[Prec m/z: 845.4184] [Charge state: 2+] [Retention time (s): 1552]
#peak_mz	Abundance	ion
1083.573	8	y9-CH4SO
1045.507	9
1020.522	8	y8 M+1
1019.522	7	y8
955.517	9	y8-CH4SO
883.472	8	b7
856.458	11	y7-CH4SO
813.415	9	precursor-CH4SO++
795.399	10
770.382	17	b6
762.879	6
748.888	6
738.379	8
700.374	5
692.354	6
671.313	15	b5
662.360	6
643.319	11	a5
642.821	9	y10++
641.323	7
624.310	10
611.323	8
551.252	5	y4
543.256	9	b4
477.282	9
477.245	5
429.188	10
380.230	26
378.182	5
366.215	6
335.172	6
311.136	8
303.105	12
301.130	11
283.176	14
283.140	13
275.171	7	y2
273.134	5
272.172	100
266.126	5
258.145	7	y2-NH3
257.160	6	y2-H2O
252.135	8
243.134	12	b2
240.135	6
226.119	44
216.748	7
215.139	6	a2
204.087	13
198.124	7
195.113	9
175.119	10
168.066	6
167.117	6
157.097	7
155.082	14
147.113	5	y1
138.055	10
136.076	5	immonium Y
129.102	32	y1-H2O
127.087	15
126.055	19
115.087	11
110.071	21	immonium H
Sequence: LEYHQVIQQM[Oxidation]EQK
How sure: very high
Alternatives: none found
Calculated mass: 1688.8192 Da
Precursor error: +1.8 ppm
Matched intensity: 31%
Bonds covered: 9 of 12
Protein: Nucleobindin-2 (NUCB2, P80303)
Organism: Homo sapiens
Stretches of unproven order: L1-E2, M10-E11

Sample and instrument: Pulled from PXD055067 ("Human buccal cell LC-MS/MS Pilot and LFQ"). The specimen is from Homo sapiens. Cleavage enzyme: trypsin. For these measurements the instrument was Q Exactive HF-X and fragmentation was done by HCD.